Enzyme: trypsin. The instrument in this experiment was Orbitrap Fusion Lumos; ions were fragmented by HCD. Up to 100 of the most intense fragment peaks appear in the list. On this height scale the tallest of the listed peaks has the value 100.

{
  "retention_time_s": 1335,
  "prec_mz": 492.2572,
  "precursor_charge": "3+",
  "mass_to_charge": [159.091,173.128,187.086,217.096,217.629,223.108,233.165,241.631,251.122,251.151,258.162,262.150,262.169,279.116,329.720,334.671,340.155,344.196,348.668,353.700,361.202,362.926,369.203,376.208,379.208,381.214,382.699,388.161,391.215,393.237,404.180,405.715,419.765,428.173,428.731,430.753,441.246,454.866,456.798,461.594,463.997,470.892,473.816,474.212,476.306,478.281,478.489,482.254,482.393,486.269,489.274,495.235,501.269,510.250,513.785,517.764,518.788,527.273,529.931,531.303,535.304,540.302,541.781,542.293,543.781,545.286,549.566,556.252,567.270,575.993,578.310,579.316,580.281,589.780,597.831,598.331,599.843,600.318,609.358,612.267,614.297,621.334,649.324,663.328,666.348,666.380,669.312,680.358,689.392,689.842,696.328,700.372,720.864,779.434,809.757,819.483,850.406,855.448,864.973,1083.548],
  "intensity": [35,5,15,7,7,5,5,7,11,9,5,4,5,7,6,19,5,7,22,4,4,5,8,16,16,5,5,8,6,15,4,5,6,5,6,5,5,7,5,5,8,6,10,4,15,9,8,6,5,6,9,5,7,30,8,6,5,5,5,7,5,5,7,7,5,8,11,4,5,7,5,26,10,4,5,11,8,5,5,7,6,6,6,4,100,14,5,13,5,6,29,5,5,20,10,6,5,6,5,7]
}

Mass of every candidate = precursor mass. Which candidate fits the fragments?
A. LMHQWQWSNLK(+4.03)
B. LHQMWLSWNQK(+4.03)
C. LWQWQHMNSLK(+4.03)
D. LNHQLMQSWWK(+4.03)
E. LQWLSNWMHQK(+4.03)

Option B.

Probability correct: 99%
Annotated peaks: 159.091 [immonium W] | 251.151 [b2] | 262.169 [y2-NH3] | 340.155 [b5-NH3^2] | 348.668 [b5^2] | 361.202 [b3-H2O] | 376.208 [y3-NH3] | 379.208 [b3] | 381.214 [y6-H2O^2] | 388.161 [int. SWN] | 393.237 [y3] | 482.254 [a4] | 510.250 [b4] | 579.316 [y4] | 589.780 [b9-H2O^2] | 649.324 [y5-NH3] | 666.348 [y5] | 696.328 [b5] | 779.434 [y6]